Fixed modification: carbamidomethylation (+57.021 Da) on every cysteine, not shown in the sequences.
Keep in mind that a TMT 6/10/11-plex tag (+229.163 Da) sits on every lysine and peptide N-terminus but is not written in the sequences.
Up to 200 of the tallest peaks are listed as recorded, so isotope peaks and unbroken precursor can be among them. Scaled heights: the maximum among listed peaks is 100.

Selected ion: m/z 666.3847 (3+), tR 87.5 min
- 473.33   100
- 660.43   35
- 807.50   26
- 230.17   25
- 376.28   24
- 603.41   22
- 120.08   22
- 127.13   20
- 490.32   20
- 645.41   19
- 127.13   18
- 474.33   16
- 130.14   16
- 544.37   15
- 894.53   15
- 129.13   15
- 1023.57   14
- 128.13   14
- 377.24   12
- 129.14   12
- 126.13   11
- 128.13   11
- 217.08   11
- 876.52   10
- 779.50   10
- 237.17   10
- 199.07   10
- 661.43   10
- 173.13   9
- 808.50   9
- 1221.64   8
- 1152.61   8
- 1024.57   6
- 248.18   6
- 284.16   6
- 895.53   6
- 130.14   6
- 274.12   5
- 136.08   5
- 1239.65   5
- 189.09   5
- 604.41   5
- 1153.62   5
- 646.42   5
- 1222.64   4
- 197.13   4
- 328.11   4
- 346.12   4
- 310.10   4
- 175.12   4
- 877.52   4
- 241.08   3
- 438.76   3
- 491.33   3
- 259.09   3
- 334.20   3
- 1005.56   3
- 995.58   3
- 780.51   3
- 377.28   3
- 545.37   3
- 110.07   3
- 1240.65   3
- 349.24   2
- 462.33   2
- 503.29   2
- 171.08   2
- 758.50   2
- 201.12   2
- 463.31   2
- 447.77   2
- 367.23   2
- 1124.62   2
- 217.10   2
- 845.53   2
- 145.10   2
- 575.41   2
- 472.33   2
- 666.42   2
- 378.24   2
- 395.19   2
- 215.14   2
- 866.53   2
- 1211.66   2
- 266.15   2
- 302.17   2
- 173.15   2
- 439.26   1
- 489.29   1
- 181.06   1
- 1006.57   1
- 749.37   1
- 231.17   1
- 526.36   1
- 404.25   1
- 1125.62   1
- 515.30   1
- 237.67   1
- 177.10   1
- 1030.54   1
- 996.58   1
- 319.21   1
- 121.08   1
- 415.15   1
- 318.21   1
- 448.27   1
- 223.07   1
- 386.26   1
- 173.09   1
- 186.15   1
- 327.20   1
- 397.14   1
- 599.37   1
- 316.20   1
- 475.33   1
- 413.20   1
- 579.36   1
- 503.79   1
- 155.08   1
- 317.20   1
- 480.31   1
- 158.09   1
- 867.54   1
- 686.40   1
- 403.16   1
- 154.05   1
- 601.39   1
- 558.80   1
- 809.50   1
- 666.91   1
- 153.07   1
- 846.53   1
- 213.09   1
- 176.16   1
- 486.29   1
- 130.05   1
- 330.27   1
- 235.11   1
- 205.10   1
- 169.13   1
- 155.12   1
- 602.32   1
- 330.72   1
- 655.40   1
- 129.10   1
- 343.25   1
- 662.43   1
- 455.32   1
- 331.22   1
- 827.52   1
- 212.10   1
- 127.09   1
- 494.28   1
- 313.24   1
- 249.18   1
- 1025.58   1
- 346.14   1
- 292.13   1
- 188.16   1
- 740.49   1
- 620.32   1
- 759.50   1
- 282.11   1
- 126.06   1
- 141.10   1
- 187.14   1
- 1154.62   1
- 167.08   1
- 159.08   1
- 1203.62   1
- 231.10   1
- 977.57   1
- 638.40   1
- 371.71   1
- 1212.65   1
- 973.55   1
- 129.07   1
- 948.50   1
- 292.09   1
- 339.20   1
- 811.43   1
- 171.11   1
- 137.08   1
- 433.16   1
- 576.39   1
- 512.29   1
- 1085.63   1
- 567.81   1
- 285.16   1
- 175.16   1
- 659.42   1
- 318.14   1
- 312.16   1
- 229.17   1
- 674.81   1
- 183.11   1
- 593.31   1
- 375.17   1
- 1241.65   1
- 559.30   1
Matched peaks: y1+ = 376.28 | y2+ = 473.33 | y2++ = 237.17 | y3+ = 544.37 | y4+ = 645.41 | y5+ = 758.50 | y6+ = 845.53 | b1+ = 377.24 | b2+ = 490.32 | b3+ = 603.41 | b4+ = 660.43 | b5+ = 807.50 | b6+ = 894.53 | b7+ = 1023.57 | b8+ = 1152.61 | b9+ = 1239.65 | y2-H2O+ = 455.32 | y3-H2O+ = 526.36 | y5-H2O+ = 740.49 | y6-H2O+ = 827.52 | b6-H2O+ = 876.52 | b7-H2O+ = 1005.56 | b9-H2O+ = 1221.64 | a1+ = 349.24 | a2+ = 462.33 | a3+ = 575.41 | a5+ = 779.50 | a6+ = 866.53 | a7+ = 995.58 | a8+ = 1124.62 | a9+ = 1211.66 | int. TA-CO = 145.10 | int. TA-H2O = 155.08 | int. LG = 171.11 | int. TA = 173.09 | int. SL-CO = 173.13 | int. GF-CO = 177.10 | int. SL-H2O = 183.11 | int. LT-CO = 187.14 | int. SE-CO = 189.09 | int. LT-H2O = 197.13 | int. SE-H2O = 199.07 | int. SL = 201.12 | int. GF = 205.10 | int. LT = 215.14 | int. SE = 217.08 | int. FS-H2O = 217.10 | int. EE-CO = 231.10 | int. FS = 235.11 | int. EE-H2O = 241.08 | int. EE = 259.09 | int. GFS-H2O = 274.12 | int. SLT-H2O = 284.16 | int. GFS = 292.13 | int. SLT = 302.17 | int. SEE-H2O = 328.11 | int. SEE = 346.12 | int. SEES = 433.16 | imm(F) = 120.08 | whole tag = 230.17 | reporter ion = 126.13 | reporter ion = 127.13 | reporter ion = 127.13 | reporter ion = 128.13 | reporter ion = 128.13 | reporter ion = 129.13 | reporter ion = 129.14 | reporter ion = 130.14 | reporter ion = 130.14 | imm(F) 13C = 121.08 | whole tag 13C = 231.17 | y2++ 13C = 237.67 | int. SLT-H2O 13C = 285.16 | y1+ 13C = 377.28 | b1+ 13C = 378.24 | y2+ 13C = 474.33 | y2+ 13C2 = 475.33 | b2+ 13C = 491.33 | y3+ 13C = 545.37 | b3+ 13C = 604.41 | y4+ 13C = 646.42 | b4+ 13C = 661.43 | b4+ 13C2 = 662.43 | y5+ 13C = 759.50 | a5+ 13C = 780.51 | b5+ 13C = 808.50 | b5+ 13C2 = 809.50 | y6+ 13C = 846.53 | a6+ 13C = 867.54 | b6-H2O+ 13C = 877.52 | b6+ 13C = 895.53 | a7+ 13C = 996.58 | b7-H2O+ 13C = 1006.57 | b7+ 13C = 1024.57 | b7+ 13C2 = 1025.58 | a8+ 13C = 1125.62 | b8+ 13C = 1153.62 | b8+ 13C2 = 1154.62 | a9+ 13C = 1212.65 | b9-H2O+ 13C = 1222.64 | b9+ 13C = 1240.65 | b9+ 13C2 = 1241.65
Ranked matches:
1. FLLGFSEESLTAPK: almost certain
Formula: C88[13C]8H151N17[15N]2O26 | Bond coverage: 13 of 13 | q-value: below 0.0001 | From protein: DUF2996 domain-containing protein (Synpcc7942_1908, Q31LY1) | Location: 85-98 | Organism: Synechococcus elongatus | Residues whose order the peaks leave open: none

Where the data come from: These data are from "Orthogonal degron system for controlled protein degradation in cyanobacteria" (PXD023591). Sample: Synechococcus elongatus PCC 7942 = FACHB-805. Recorded for this sample: strain: PCC 7942; method: TMT labelling, nanoLC-MS/MS Q Exactive HF-X, HCD DDA; mixed conditions: uninduced, 2 h induced, 4 h induced degron system (3 replicates each). Protease used: trypsin.